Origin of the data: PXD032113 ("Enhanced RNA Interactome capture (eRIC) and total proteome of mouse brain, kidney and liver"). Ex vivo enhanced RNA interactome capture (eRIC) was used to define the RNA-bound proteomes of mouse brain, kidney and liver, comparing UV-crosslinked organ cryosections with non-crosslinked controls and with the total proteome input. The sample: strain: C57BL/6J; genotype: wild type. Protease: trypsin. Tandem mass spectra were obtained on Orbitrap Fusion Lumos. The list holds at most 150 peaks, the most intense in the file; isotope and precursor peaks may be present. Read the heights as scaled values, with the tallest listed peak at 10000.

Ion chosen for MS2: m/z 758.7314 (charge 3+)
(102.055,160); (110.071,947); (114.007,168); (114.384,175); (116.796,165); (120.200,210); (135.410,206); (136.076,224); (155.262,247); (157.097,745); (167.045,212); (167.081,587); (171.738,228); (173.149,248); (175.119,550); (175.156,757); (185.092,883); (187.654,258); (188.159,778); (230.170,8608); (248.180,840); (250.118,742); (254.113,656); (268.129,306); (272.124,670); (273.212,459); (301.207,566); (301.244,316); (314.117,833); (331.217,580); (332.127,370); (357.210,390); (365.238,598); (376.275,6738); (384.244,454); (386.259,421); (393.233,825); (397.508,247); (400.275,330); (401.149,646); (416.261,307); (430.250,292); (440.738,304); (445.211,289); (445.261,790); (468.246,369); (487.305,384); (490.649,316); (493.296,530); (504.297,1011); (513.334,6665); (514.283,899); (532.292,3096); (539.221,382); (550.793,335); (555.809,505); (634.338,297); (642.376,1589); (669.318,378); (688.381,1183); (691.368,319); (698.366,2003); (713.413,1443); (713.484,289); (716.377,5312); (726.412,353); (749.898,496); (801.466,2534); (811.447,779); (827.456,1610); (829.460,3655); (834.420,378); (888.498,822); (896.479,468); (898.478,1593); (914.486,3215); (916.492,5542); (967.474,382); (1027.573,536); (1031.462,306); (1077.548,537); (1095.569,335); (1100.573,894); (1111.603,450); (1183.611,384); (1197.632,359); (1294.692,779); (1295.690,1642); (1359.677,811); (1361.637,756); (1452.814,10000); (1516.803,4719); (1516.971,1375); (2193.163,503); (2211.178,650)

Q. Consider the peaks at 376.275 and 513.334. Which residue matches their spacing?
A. The gap comes to 137.059. The residue that fits is histidine (H), residue mass 137.059.

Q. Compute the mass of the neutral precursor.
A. 2273.172 Da; that is (m/z − 1.00728) times 3.

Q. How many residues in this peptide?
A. It has 17 residues.

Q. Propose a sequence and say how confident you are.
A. [TMT6plex]-TNSPSISPSM[Oxidation]LSNAEHK[TMT6plex] - almost certain, 99%

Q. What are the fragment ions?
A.
102.055,imm. E
110.071,imm. H
157.097,int(SP-CO)
167.081,int(SP-H2O)
185.092,int(SP)
230.170,cleaved tag
254.113,int(SPS-H2O)
272.124,int(SPS)
314.117,int(PSM[Oxidation]-H2O)
331.217,b1
332.127,int(PSM[Oxidation])
357.210,y4++
376.275,y1
445.211,int(PSM[Oxidation]L)
445.261,b2
504.297,a3
513.334,y2
532.292,b3
642.376,y3
688.381,a5
698.366,b5-H2O
713.413,y4
716.377,b5
801.466,a6
811.447,b6-H2O
827.456,y5
829.460,b6
888.498,a7
896.479,y6-H2O
898.478,b7-H2O
914.486,y6
916.492,b7
1027.573,y7
1100.573,b9
1183.611,b10-CH4SO
1294.692,y10-CH4SO